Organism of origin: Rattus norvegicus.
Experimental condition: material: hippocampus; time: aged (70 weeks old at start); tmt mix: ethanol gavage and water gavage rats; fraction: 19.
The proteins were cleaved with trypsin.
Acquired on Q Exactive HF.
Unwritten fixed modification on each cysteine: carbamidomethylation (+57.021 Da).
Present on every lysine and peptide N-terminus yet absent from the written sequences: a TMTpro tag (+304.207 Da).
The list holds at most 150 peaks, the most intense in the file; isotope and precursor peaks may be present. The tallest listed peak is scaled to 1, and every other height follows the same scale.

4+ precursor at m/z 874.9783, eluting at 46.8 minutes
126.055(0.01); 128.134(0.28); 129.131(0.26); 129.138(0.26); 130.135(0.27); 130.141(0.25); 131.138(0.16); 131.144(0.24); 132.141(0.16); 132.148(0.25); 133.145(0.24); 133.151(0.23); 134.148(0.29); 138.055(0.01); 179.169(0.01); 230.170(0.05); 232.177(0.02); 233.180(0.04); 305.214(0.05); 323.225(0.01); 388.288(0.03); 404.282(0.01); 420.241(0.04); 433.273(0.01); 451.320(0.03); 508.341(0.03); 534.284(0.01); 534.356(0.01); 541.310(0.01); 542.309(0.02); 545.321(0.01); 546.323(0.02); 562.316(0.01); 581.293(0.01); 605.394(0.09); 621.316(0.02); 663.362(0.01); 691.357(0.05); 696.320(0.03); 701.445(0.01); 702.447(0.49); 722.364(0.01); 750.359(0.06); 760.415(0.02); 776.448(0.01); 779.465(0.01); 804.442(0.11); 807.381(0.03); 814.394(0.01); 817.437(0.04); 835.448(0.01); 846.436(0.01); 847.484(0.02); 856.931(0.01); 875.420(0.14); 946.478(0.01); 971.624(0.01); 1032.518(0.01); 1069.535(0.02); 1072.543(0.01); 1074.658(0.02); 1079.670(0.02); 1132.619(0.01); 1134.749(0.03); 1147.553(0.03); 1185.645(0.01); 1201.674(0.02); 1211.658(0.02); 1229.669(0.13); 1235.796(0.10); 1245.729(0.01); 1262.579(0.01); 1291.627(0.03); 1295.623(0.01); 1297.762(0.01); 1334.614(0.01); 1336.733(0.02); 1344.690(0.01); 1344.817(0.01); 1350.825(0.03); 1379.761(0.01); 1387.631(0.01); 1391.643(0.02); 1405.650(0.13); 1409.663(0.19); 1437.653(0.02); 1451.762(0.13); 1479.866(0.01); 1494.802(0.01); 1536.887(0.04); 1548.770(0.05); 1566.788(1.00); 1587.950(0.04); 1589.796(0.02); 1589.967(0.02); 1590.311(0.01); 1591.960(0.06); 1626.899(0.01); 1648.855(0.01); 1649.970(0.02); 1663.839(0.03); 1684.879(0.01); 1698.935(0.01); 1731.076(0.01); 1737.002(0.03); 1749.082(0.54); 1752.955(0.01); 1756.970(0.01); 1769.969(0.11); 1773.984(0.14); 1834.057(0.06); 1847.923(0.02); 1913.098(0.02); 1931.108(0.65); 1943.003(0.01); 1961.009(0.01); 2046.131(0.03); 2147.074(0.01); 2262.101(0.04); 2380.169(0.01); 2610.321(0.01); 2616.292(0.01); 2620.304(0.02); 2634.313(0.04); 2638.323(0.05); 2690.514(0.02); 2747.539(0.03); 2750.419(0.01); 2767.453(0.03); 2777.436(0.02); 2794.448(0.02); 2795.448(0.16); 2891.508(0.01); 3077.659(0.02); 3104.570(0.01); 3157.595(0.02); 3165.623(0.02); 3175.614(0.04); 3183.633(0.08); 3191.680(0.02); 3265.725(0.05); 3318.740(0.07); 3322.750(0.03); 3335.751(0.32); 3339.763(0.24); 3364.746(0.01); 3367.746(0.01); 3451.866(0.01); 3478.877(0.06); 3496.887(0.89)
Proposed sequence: DNSEGPKDDPPSLGEDTKPPGK (prob. 99%)
Modified residues: only the fixed ones | Monoisotopic mass: 3495.8839 Da | Precursor error: +0.0 ppm | Matched intensity: 67% | Backbone bonds with an ion: 20 of 21 | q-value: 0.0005 | Protein's organism: Rattus norvegicus | Neutral mass: 3495.884 Da | Order not shown by the fragments: P6-K7
Peak labels: 128.134 is reporter ion | 129.131 is reporter ion | 129.138 is reporter ion | 130.135 is reporter ion | 130.141 is reporter ion | 131.138 is reporter ion | 131.144 is reporter ion | 132.141 is reporter ion | 132.148 is reporter ion | 133.145 is reporter ion | 133.151 is reporter ion | 134.148 is reporter ion | 305.214 is cleaved tag | 420.241 is b_1 | 451.320 is y_1 | 508.341 is y_2 | 534.284 is b_2 | 534.356 is internal TK | 581.293 is internal PPSLGE | 605.394 is y_3 | 621.316 is b_3 | 663.362 is internal KDD | 702.447 is y_4 | 722.364 is a_4 | 750.359 is b_4 | 760.415 is internal PKDD | 807.381 is b_5 | 1134.749 is y_5 | 1235.796 is y_6 | 1336.733 is b_7 | 1350.825 is y_7 | 1451.762 is b_8 | 1479.866 is y_8 | 1536.887 is y_9 | 1548.770 is b_9-H2O | 1566.788 is b_9 | 1649.970 is y_10 | 1663.839 is b_10 | 1737.002 is y_11 | 1834.057 is y_12 | 1847.923 is b_12 | 1913.098 is y_13-H2O | 1931.108 is y_13 | 1943.003 is b_13-H2O | 1961.009 is b_13 | 2046.131 is y_14 | 2147.074 is b_15 | 2262.101 is b_16 | 2690.514 is y_17 | 2747.539 is y_18 | 2767.453 is a_18 | 2777.436 is b_18-H2O | 2795.448 is b_18 | 3077.659 is y_21 | 3496.887 is prec